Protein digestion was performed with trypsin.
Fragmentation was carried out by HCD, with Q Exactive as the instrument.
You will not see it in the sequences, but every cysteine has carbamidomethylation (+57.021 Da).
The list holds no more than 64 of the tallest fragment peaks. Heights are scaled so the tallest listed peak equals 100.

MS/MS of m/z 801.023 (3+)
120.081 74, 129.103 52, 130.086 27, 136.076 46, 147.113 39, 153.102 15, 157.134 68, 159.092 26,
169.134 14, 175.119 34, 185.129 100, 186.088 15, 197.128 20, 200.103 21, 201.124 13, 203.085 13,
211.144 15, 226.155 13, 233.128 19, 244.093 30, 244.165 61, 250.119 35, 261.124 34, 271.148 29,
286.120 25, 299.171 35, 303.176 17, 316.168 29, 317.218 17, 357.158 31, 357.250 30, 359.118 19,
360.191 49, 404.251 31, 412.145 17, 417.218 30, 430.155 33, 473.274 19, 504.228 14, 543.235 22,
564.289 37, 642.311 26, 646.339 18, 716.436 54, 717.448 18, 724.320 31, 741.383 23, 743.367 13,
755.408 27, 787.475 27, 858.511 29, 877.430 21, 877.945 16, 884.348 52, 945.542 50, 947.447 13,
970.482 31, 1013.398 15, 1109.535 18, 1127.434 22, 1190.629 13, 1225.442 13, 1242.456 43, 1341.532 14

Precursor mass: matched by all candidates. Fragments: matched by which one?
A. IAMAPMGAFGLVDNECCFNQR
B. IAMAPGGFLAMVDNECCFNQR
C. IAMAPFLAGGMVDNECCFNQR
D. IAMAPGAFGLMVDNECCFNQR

Selected: A, IAMAPMGAFGLVDNECCFNQR. b and y ions with a match: 14 for A, 12 for B, 12 for C and 12 for D.

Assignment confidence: confident, 99%
Annotation:
F immonium 120.081
a2 157.134
y1 175.119
b2 185.129
internal PMG 286.120
y2 303.176
b3 316.168
internal APMG 357.158
internal DNE 359.118
y3 417.218
internal PMGAF 504.228
y4 564.289
y5 724.320
b8 743.367
y6 884.348
b10 947.447
y7 1013.398
y8 1127.434
y9-NH3 1225.442
y9 1242.456
y10 1341.532